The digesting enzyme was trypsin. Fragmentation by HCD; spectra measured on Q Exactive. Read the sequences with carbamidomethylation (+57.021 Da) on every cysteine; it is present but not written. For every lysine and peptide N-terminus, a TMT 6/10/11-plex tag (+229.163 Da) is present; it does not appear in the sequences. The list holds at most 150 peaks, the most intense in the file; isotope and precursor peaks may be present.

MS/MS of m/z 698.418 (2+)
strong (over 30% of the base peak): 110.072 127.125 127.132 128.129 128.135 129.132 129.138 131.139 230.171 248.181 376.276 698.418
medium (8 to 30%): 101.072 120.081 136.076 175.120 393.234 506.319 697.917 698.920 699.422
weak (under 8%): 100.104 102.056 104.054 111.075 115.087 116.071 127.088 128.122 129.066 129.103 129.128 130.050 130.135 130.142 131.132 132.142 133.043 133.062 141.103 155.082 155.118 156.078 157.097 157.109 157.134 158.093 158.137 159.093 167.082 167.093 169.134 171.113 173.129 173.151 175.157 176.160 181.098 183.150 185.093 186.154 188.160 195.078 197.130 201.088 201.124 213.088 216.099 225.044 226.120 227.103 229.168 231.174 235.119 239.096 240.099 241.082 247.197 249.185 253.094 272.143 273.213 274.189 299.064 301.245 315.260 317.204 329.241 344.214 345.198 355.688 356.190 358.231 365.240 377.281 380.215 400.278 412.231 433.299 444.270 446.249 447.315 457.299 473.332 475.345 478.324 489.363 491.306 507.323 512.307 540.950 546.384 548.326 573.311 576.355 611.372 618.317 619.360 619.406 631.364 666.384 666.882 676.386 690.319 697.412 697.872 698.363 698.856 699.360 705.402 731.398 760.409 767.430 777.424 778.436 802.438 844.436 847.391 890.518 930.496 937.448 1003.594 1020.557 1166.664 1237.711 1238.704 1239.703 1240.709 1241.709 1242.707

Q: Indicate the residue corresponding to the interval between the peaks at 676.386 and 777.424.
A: Gap: 101.038 | Match: threonine (T) | Residue mass: 101.048

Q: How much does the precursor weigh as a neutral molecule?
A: 1394.821 Da, i.e. (m/z − 1.00728) × 2.

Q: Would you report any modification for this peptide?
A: No reportable modification.

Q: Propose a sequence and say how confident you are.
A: YLLTGAGDK
Estimated confidence: almost certain, 99%
Lower-ranked matches: none

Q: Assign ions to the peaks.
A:
  127.125 reporter
  127.132 reporter
  128.122 reporter
  128.129 reporter
  128.135 reporter
  129.128 reporter
  129.132 reporter
  129.138 reporter
  130.135 reporter
  130.142 reporter
  131.132 reporter
  131.139 reporter
  132.142 reporter+i
  136.076 immonium Y
  230.171 cleaved tag
  231.174 cleaved tag+i
  365.240 a1
  376.276 y1
  377.281 y1+i
  380.215 y6-H2O(2+)
  393.234 b1
  478.324 a2
  491.306 y2
  506.319 b2
  507.323 b2+i
  548.326 y3
  619.360 y4
  619.406 b3
  676.386 y5
  698.418 precursor(2+)
  698.920 precursor(2+)+i
  699.422 precursor(2+)+2i
  760.409 y6-NH3
  777.424 y6
  890.518 y7
  1003.594 y8
  1020.557 b8

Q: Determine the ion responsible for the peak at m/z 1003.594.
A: The ion y8 gives the peak at m/z 1003.594; it corresponds to the last 8 residues (LLTGAGDK), charge 1+.

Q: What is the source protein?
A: Myosin-9 (MYH9, A0A669EBV6), residues 276 to 284.

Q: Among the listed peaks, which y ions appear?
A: y1, y2, y3, y4, y5, y6, y7 and y8.

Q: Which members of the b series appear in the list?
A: b1, b2, b3 and b8.